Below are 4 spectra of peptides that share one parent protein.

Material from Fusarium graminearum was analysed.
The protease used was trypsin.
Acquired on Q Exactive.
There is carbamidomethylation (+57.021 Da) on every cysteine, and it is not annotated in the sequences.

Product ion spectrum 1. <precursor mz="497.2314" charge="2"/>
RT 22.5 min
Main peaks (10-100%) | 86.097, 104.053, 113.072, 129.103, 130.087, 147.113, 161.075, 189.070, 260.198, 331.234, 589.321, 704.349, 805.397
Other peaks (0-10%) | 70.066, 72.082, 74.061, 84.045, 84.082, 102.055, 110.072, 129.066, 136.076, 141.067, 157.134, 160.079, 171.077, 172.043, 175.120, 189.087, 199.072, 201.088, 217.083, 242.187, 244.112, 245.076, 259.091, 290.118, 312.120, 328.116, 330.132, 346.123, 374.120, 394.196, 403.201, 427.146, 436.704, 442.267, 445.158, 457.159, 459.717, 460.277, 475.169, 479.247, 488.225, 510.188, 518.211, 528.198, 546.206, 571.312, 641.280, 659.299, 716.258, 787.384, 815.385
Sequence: GMTDEEALK, 99%
Fragment assignments: 147.113: y1; 260.198: y2; 331.234: y3; 460.277: y4; 589.321: y5; 704.349: y6; 805.397: y7; 403.201: y7++; 189.070: b2; 290.118: b3; 129.103: y1-H2O; 130.087: y1-NH3; 242.187: y2-H2O; 442.267: y4-H2O; 571.312: y5-H2O; 787.384: y7-H2O; 394.196: y7-H2O++; 459.717: y8-H2O++; 716.258: b7-H2O; 161.075: a2; 488.225: precursor-H2O++; 189.087: internal-TD-CO; 199.072: internal-TD-H2O; 201.088: internal-EA; 217.083: internal-TD; 245.076: internal-DE; 259.091: internal-EE; 312.120: internal-EEA-H2O; 328.116: internal-TDE-H2O; 330.132: internal-EEA; 346.123: internal-TDE; 374.120: internal-DEE; 445.158: internal-DEEA; 475.169: internal-TDEE; 74.061: immonium T; 84.045: immonium E-H2O; 84.082: immonium K-NH3; 86.097: immonium L/I; 102.055: immonium E; 104.053: immonium M

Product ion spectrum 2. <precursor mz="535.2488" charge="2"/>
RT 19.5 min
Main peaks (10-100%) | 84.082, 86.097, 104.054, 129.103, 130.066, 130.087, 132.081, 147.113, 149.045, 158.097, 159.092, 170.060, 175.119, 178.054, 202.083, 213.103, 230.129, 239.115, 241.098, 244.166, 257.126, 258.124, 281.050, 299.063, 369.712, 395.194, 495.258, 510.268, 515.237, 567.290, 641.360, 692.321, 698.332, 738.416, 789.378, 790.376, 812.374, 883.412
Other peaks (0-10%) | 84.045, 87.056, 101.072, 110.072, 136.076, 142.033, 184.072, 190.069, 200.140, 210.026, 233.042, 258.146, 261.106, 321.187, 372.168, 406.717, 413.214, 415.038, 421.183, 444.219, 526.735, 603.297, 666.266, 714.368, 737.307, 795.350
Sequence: WANMGPHEK, 99%
Fragment assignments: 147.113: y1; 413.214: y3; 510.268: y4; 567.290: y5; 698.332: y6; 812.374: y7; 883.412: y8; 258.124: b2; 372.168: b3; 129.103: y1-H2O; 130.087: y1-NH3; 258.146: y2-H2O; 795.350: y7-NH3; 230.129: a2; 526.735: precursor-NH3++; 421.183: internal-GPHE; 84.045: immonium E-H2O; 84.082: immonium K-NH3; 87.056: immonium N; 104.054: immonium M; 110.072: immonium H; 159.092: immonium W

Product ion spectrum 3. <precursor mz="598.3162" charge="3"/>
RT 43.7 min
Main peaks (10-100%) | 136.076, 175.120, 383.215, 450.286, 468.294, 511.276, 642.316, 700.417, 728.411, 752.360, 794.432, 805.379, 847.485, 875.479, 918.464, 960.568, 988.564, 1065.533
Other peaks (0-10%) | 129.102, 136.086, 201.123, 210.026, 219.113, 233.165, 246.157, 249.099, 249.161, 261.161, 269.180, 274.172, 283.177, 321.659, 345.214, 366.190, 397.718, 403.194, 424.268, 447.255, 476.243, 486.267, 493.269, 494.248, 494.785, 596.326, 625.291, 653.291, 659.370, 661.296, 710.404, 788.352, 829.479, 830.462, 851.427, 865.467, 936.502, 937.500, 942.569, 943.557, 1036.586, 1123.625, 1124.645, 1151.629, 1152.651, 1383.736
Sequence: RPLTPYFLYMQHAR, 99%
Fragment assignments: 175.120: y1; 246.157: y2; 383.215: y3; 511.276: y4; 642.316: y5; 321.659: y5++; 805.379: y6; 403.194: y6++; 918.464: y7; 1065.533: y8; 468.294: b4; 283.177: b5++; 728.411: b6; 875.479: b7; 988.564: b8; 494.785: b8++; 1151.629: b9; 366.190: y3-NH3; 494.248: y4-NH3; 625.291: y5-NH3; 788.352: y6-NH3; 450.286: b4-H2O; 274.172: b5-H2O++; 710.404: b6-H2O; 486.267: b8-NH3++; 700.417: a6; 847.485: a7; 960.568: a8; 1123.625: a9; 233.165: internal-FL-CO; 261.161: internal-FL; 136.076: immonium Y

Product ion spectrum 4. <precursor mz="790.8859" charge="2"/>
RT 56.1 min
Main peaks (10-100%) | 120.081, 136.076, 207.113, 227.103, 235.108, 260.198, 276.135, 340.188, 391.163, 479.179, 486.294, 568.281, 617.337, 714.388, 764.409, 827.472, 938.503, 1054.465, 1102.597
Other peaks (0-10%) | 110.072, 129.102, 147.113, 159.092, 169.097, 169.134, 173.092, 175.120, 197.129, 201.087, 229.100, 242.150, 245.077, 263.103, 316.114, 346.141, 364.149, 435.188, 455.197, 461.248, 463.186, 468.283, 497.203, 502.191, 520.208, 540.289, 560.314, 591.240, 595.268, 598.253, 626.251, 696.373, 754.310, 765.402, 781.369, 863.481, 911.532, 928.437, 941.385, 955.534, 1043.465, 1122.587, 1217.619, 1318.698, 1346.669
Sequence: YAEDFQIPMPELK, 99%
Fragment assignments: 147.113: y1; 260.198: y2; 486.294: y4; 617.337: y5; 714.388: y6; 827.472: y7; 955.534: y8; 1102.597: y9; 1217.619: y10; 1346.669: y11; 235.108: b2; 364.149: b3; 479.179: b4; 626.251: b5; 754.310: b6; 129.102: y1-H2O; 468.283: y4-H2O; 696.373: y6-H2O; 938.503: y8-NH3; 346.141: b3-H2O; 207.113: a2; 598.253: a5; 173.092: internal-AE-CO; 201.087: internal-AE; 227.103: internal-PE; 229.100: internal-PM; 242.150: internal-QI; 245.077: internal-ED; 263.103: internal-DF; 276.135: internal-FQ; 316.114: internal-AED; 340.188: internal-PEL; 391.163: internal-DFQ; 455.197: internal-PMPE; 463.186: internal-AEDF; 520.208: internal-EDFQ; 568.281: internal-PMPEL; 120.081: immonium F; 136.076: immonium Y

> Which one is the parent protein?
HMG box domain-containing protein (FUG_LOCUS541891, A0A2H3HND9, Gibberella zeae).

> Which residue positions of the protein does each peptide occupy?
RPLTPYFLYMQHAR (153-166), WANMGPHEK (190-198), GMTDEEALK (228-236), YAEDFQIPMPELK (237-249).

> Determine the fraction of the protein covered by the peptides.
Covered residues: 45/347 (13%).